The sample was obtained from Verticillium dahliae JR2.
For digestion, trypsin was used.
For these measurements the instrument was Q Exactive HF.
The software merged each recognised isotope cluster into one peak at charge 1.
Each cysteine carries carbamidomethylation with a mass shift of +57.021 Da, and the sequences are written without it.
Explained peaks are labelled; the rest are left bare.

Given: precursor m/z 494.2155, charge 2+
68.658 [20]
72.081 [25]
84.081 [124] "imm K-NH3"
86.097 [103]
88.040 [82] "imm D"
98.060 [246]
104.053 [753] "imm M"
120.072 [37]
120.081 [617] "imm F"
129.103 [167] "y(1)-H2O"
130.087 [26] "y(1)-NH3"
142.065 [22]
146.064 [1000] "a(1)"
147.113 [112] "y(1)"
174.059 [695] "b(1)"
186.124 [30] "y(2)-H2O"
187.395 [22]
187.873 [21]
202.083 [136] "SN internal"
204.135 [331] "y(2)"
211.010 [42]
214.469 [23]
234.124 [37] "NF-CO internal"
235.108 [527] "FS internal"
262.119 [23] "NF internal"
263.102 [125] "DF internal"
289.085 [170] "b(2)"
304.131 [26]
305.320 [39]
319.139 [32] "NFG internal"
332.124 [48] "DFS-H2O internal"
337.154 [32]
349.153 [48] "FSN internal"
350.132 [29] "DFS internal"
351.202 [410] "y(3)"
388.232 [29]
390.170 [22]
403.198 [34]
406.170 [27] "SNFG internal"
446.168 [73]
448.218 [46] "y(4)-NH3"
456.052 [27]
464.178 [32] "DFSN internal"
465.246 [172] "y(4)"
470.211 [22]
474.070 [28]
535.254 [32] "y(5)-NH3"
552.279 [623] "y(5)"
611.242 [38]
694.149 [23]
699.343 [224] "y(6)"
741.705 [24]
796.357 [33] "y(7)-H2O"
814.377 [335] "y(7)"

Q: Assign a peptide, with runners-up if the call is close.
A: (ac)-MDFSNFGK (very high)

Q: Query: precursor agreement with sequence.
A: Error -0.3 ppm vs. calculated m/z 494.2157.

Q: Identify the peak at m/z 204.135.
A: The peak at m/z 204.135 is assigned to y(2), which represents the last 2 residues (GK), charge 1+.